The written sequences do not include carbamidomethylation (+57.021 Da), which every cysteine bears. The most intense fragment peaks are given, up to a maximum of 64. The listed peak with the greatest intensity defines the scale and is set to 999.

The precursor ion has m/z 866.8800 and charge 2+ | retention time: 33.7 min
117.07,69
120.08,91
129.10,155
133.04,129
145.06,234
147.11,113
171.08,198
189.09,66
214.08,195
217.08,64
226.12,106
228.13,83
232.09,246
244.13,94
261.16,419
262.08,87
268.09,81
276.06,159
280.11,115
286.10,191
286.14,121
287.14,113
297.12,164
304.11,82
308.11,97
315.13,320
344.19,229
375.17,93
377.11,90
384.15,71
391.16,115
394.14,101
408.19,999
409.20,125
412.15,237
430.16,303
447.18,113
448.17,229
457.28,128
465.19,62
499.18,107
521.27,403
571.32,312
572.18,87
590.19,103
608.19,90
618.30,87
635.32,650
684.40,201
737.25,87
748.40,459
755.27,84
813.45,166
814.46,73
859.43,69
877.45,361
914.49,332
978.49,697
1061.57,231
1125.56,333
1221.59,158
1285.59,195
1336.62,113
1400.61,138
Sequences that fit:
  SGSTDCFTELNIM(+15.99)NK (0.99)
Modifications: oxidation on M13
Chemical formula: C70H113N19O28S2
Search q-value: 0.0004
Neutral mass: 1731.745 Da
Stretches of unproven order: S1-G2
Peak assignments:
117.07,69 "a2"
120.08,91 "immonium F"
129.10,155 "y1-H2O"
133.04,129 "immonium C(cam)"
145.06,234 "b2"
147.11,113 "y1"
171.08,198 "internal ST-H2O"
189.09,66 "internal ST"
214.08,195 "b3-H2O"
217.08,64 "internal TD"
226.12,106 "none"
228.13,83 "internal LN"
232.09,246 "b3"
244.13,94 "y2-NH3"
261.16,419 "y2"
262.08,87 "internal M(+15.99)N"
268.09,81 "none"
276.06,159 "internal DC"
280.11,115 "internal CF-CO"
286.10,191 "internal STD-H2O"
286.14,121 "none"
287.14,113 "none"
297.12,164 "none"
304.11,82 "internal STD"
308.11,97 "internal CF"
315.13,320 "b4-H2O"
344.19,229 "y3-CH4SO"
375.17,93 "internal NIM(+15.99)"
377.11,90 "internal TDC"
384.15,71 "none"
391.16,115 "y3-NH3"
394.14,101 "none"
408.19,999 "y3"
409.20,125 "none"
412.15,237 "none"
430.16,303 "b5-H2O"
447.18,113 "none"
448.17,229 "b5"
457.28,128 "y4-CH4SO"
465.19,62 "none"
499.18,107 "none"
521.27,403 "y4"
571.32,312 "y5-CH4SO"
572.18,87 "none"
590.19,103 "b6-H2O"
608.19,90 "b6"
618.30,87 "y5-NH3"
635.32,650 "y5"
684.40,201 "y6-CH4SO"
737.25,87 "b7-H2O"
748.40,459 "y6"
755.27,84 "b7"
813.45,166 "y7-CH4SO"
814.46,73 "none"
859.43,69 "y7-H2O"
877.45,361 "y7"
914.49,332 "y8-CH4SO"
978.49,697 "y8"
1061.57,231 "y9-CH4SO"
1125.56,333 "y9"
1221.59,158 "y10-CH4SO"
1285.59,195 "y10"
1336.62,113 "y11-CH4SO"
1400.61,138 "y11"

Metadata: MS instrument: Orbitrap Fusion ETD | fragmentation: HCD. No biological sample was used; the peptides were synthesised.